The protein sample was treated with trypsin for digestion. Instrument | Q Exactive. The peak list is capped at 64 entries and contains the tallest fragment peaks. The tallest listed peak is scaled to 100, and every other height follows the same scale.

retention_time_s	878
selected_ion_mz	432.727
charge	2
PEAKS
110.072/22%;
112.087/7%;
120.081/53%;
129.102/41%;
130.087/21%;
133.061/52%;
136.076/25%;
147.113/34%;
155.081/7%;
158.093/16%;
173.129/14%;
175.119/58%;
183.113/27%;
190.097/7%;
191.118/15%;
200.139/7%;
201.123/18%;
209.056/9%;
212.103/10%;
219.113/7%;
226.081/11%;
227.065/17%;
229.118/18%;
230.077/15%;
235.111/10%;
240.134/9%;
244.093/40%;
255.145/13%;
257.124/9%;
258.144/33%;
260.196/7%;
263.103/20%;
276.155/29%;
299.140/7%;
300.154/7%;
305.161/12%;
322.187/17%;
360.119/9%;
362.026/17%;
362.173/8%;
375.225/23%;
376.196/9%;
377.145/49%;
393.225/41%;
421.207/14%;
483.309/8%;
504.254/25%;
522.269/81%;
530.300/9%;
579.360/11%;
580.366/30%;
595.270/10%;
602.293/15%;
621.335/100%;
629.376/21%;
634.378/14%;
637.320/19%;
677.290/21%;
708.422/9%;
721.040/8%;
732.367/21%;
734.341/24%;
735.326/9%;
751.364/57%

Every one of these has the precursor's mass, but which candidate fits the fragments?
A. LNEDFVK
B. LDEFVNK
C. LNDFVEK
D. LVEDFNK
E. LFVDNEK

C = LNDFVEK.

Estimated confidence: 0.98
Annotated peaks: imm(F) (120.08), y(1)-H2O (129.10), y(1)-NH3 (130.09), y(1) (147.11), a(2) (200.14), y(2)-H2O (258.14), y(2) (276.16), DFV internal (362.17), y(3) (375.23), NDF internal (377.15), y(5) (637.32), y(6)-NH3 (734.34), y(6) (751.36)